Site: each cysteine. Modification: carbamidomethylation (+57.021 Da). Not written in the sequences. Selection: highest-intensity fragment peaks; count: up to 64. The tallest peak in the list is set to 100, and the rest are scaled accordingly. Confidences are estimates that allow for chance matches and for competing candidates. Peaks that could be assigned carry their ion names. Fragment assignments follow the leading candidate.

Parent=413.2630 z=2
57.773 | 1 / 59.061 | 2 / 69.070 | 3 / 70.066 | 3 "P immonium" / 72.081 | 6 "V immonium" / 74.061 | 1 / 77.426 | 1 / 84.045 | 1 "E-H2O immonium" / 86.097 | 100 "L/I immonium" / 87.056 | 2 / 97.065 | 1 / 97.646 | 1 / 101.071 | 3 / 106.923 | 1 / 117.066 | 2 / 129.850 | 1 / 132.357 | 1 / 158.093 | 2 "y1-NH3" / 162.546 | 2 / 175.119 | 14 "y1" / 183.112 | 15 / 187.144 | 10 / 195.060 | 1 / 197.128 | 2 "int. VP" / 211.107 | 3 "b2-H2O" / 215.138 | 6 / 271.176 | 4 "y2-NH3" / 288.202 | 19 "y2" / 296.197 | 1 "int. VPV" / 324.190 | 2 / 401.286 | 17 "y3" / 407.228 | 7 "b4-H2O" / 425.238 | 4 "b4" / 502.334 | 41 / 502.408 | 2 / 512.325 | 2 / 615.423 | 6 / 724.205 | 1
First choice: EVPVILR (confidence 80%); else EVPVLIR (confidence 10%)

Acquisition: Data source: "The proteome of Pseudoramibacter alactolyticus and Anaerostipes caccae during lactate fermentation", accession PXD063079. The study covers Anaerostipes caccae and Pseudoramibacter alactolyticus. Sample details: material: cells; time: mid-exponential phase. Digestion of the proteins employed trypsin. Tandem mass spectra were obtained on Q Exactive by means of HCD fragmentation.